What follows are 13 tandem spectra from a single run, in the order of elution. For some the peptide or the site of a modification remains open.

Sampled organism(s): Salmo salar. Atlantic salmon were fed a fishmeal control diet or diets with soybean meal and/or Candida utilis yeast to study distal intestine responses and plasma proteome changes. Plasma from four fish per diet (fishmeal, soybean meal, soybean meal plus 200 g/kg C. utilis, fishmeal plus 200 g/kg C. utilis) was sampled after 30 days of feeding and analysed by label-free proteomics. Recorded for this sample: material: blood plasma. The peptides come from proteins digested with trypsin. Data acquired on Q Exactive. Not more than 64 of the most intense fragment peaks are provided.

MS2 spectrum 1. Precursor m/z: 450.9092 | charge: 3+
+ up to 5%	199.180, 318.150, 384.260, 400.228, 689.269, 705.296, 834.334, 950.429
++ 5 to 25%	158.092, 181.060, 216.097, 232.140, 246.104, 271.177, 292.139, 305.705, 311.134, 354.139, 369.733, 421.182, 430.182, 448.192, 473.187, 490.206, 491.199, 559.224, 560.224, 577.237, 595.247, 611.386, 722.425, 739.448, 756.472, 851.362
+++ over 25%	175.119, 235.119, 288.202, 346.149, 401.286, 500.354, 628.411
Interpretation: H(cam)PESSQQVILR (favoured); else HPE(cam)SSQQVILR (outside chance)
These differ only in where the modification sits.
Labelled peaks, assuming the first: 158.092 = y1-NH3, 175.119 = y1, 216.097 = internal SQ, 271.177 = y2-NH3, 288.202 = y2, 292.139 = b2, 384.260 = y3-NH3, 401.286 = y3, 421.182 = b3, 490.206 = b4-H2O, 500.354 = y4, 577.237 = b5-H2O, 595.247 = b5, 611.386 = y5-NH3, 628.411 = y5, 705.296 = b6-H2O, 739.448 = y6-NH3, 756.472 = y6, 834.334 = b7-NH3, 851.362 = b7, 950.429 = b8

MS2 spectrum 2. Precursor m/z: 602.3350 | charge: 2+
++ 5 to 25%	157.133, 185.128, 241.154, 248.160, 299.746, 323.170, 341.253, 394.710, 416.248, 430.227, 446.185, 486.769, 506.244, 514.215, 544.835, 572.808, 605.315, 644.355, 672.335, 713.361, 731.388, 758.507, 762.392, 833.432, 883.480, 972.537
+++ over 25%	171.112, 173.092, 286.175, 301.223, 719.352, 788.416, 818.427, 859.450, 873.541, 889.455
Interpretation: TAIVVGGMAQQK picked at isotope +1 (favoured)
Labelled peaks: 173.092 = b2, 286.175 = b3, 605.315 = y5, 719.352 = y7, 818.427 = y8

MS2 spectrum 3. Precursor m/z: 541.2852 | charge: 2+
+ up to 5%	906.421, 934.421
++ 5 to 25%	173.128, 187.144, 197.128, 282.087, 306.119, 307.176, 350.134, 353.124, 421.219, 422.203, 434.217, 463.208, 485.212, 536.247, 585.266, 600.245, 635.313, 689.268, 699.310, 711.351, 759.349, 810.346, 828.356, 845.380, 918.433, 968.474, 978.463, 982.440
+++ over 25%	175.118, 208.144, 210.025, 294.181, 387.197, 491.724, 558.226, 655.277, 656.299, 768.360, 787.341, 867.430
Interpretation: LTVLH(ox)DPDR (favoured)
Labelled peaks: 175.118 = y1, 187.144 = a2, 197.128 = b2-H2O, 387.197 = y3, 434.217 = y7^2, 655.277 = y5, 768.360 = y6, 867.430 = y7, 968.474 = y8

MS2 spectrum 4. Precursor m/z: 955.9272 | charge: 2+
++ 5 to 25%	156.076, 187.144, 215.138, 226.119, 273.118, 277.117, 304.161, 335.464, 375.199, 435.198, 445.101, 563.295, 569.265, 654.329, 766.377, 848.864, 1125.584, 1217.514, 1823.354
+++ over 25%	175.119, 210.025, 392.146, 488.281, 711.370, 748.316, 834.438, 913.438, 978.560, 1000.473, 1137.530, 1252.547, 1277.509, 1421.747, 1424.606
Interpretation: LTSNAGN(deam)DHSFYDLAER (secure)
Labelled peaks: 175.119 = y1, 187.144 = a2, 215.138 = b2, 273.118 = internal SNA, 304.161 = y2, 375.199 = y3, 488.281 = y4, 569.265 = y9^2, 748.316 = y13^2, 766.377 = y6, 848.864 = y15^2, 913.438 = y7, 1000.473 = y8, 1137.530 = y9, 1252.547 = y10, 1424.606 = y12

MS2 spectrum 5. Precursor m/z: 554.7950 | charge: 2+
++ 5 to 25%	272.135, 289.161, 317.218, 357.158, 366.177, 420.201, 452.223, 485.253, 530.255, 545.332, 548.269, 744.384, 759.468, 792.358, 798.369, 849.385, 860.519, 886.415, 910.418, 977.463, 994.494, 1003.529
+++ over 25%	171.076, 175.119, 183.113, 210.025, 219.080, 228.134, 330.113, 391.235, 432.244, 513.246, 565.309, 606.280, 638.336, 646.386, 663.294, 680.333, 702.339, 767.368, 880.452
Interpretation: LNISDLYNR picked at isotope +1 (secure)
Labelled peaks: 175.119 = y1, 228.134 = b2, 272.135 = y2-NH3, 289.161 = y2, 452.223 = y3, 565.309 = y4, 680.333 = y5, 767.368 = y6, 880.452 = y7, 977.463 = y8-NH3, 994.494 = y8

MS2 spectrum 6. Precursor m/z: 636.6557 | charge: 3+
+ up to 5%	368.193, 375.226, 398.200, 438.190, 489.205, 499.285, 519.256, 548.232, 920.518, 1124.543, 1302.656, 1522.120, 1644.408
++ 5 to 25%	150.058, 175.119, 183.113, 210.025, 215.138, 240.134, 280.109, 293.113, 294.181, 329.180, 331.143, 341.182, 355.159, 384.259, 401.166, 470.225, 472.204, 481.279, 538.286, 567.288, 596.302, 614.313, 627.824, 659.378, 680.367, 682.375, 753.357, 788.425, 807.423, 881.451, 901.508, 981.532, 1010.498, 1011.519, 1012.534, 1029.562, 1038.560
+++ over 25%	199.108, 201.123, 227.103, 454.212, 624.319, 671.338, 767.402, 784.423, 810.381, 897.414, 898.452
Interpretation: KAAIN(deam)DGINLSGEGLC(cam)FK (secure)
Labelled peaks: 183.113 = b2-NH3, 201.123 = internal LS, 294.181 = y2, 331.143 = internal GLC(cam), 384.259 = b4, 401.166 = internal IN(deam)DG, 454.212 = y3, 481.279 = b5-H2O, 499.285 = b5, 567.288 = y4, 596.302 = b6-H2O, 614.313 = b6, 624.319 = y5, 671.338 = b7, 753.357 = y6, 767.402 = b8-NH3, 784.423 = b8, 810.381 = y7, 881.451 = b9-NH3, 897.414 = y8, 898.452 = b9, 1010.498 = y9, 1124.543 = y10

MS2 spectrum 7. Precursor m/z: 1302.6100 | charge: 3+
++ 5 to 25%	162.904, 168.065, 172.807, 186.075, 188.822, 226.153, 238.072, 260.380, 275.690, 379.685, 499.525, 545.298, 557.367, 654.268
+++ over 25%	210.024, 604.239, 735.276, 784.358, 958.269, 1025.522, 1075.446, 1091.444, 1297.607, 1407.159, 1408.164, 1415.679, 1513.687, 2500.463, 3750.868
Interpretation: GSC(cam)VEAMKP(ox)DPKPDGLSEHYDIHADIAAVC(cam)QTFTK picked at isotope +2 (outside chance); else GSC(cam)VEAMKPDPKPDGLSEH(ox)YDIHADIAAVC(cam)QTFTK picked at isotope +2 (outside chance); else GSC(cam)VEAMKPDPKPDGLSEHYDIH(ox)ADIAAVC(cam)QTFTK picked at isotope +2 (outside chance); else GSC(cam)VEAM(ox)KPDPKPDGLSEHYDIHADIAAVC(cam)QTFTK picked at isotope +2 (outside chance)
These differ only in where the modification sits.
Labelled peaks, assuming the first: 604.239 = b6, 735.276 = b7, 784.358 = y6, 1025.522 = y9, 1091.444 = b10, 1407.159 = y25^2

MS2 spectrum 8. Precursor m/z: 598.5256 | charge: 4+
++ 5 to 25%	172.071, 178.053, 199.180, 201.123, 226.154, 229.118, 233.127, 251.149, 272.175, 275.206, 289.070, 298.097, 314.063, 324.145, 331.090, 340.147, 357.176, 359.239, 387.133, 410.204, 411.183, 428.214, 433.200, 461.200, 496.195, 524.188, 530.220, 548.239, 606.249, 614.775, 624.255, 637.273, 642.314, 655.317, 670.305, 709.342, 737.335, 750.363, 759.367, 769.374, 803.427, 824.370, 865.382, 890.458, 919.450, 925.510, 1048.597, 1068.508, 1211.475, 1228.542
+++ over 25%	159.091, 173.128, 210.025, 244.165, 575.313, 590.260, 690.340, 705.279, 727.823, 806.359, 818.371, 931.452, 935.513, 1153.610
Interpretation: N(deam)GQWHLSLPEC(cam)HIIDC(cam)GEPK (favoured); else NGQ(deam)WHLSLPEC(cam)HIIDC(cam)GEPK (outside chance)
These differ only in where the modification sits.
Labelled peaks, assuming the first: 159.091 = imm W, 226.154 = y2-H2O, 244.165 = y2, 387.133 = internal PEC(cam), 411.183 = internal C(cam)HI, 524.188 = internal PEC(cam)H, 590.260 = y5, 614.775 = y10^2, 624.255 = b5, 637.273 = internal PEC(cam)HI, 705.279 = y6, 709.342 = a6, 727.823 = y12^2, 737.335 = b6, 750.363 = internal PEC(cam)HII, 806.359 = b7-H2O, 818.371 = y7, 824.370 = b7, 919.450 = b8-H2O, 931.452 = y8, 1068.508 = y9, 1228.542 = y10

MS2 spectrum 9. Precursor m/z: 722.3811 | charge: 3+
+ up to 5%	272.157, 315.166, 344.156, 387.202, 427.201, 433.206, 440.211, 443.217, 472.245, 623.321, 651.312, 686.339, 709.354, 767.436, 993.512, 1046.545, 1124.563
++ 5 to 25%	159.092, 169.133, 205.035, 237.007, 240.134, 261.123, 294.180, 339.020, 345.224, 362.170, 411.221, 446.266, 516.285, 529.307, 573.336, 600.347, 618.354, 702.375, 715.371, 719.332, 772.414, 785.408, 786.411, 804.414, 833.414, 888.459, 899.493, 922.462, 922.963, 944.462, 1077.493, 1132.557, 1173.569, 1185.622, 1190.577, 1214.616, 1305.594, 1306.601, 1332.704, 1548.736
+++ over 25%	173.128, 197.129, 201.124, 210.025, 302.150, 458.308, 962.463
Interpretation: unknown

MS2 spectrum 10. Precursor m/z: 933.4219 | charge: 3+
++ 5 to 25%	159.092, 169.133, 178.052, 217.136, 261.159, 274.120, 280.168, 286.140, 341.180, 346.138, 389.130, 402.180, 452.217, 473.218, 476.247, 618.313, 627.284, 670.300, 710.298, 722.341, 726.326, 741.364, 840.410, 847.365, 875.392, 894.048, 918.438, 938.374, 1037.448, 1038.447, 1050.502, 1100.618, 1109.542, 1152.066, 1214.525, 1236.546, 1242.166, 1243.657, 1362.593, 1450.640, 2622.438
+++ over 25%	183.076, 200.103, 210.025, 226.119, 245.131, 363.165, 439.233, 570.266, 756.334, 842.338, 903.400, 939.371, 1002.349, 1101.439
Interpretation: AQYISDGTEC(cam)VGAFLKC(cam)C(cam)REMATK picked at isotope +3 (uncertain)
Labelled peaks: 183.076 = b2-NH3, 200.103 = b2, 346.138 = b3-NH3, 363.165 = b3, 476.247 = b4, 722.341 = y11^2, 1037.448 = y8-H2O, 1038.447 = y8-H2O+i, 1362.593 = y23^2

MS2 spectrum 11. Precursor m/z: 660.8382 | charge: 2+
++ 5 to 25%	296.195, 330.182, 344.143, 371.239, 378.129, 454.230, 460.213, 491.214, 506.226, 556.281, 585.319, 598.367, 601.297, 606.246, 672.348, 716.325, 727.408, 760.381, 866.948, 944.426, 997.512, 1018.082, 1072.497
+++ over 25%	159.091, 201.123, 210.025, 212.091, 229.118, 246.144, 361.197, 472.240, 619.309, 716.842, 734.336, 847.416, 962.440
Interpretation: DLKDFDLDINL (secure)
Labelled peaks: 201.123 = a2, 229.118 = b2, 246.144 = y2, 344.143 = internal DLD, 378.129 = internal DFD, 454.230 = b4-H2O, 472.240 = b4, 491.214 = internal DFDL, 506.226 = internal KDFD, 601.297 = b5-H2O, 619.309 = b5, 716.325 = b6-H2O, 734.336 = b6, 847.416 = b7, 944.426 = b8-H2O, 962.440 = b8

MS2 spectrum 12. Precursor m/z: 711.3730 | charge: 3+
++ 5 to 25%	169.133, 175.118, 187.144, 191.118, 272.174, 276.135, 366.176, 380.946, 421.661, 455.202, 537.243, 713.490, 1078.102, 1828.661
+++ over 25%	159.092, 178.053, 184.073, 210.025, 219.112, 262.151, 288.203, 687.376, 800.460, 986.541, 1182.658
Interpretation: AFFQPGNWPVWLGINDLR picked at isotope +2 (probable)
Labelled peaks: 159.092 = imm W, 175.118 = y1, 191.118 = a2, 219.112 = b2, 276.135 = internal FQ, 288.203 = y2, 366.176 = b3, 455.202 = internal PGNW, 687.376 = y6, 800.460 = y7, 986.541 = y8, 1182.658 = y10

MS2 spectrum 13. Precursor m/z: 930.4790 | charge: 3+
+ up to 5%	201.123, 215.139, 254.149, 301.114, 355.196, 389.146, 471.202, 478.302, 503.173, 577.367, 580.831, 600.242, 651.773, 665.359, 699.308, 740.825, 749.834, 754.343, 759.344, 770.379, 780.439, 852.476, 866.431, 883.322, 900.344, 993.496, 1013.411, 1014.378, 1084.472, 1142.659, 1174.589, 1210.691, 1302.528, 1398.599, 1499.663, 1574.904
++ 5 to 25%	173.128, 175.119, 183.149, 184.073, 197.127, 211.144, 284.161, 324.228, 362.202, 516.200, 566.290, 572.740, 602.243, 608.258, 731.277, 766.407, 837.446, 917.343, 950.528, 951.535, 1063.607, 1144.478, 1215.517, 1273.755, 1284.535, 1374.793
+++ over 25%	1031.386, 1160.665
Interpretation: (ac)-MP(ox)GGC(cam)VEQNLASITLPLIATVYLDR (outside chance); else (ac)-M(ox)PGGC(cam)VEQNLASITLPLIATVYLDR (outside chance)
These differ only in where the modification sits.
Labelled peaks, assuming the first: 173.128 = internal SI-CO, 175.119 = y1, 183.149 = internal LP-CO, 197.127 = internal IT-H2O, 201.123 = internal SI, 211.144 = internal LP, 215.139 = internal IT, 324.228 = internal LPL, 389.146 = internal C(cam)VE, 566.290 = y4, 580.831 = y10^2, 665.359 = y5, 766.407 = y6, 837.446 = y7, 917.343 = b8, 950.528 = y8, 951.535 = y8+i, 1014.378 = b9-NH3, 1031.386 = b9, 1063.607 = y9, 1142.659 = y10-H2O, 1144.478 = b10, 1160.665 = y10, 1215.517 = b11, 1273.755 = y11, 1284.535 = b12-H2O, 1302.528 = b12, 1374.793 = y12, 1398.599 = b13-NH3, 1499.663 = b14-NH3, 1574.904 = y14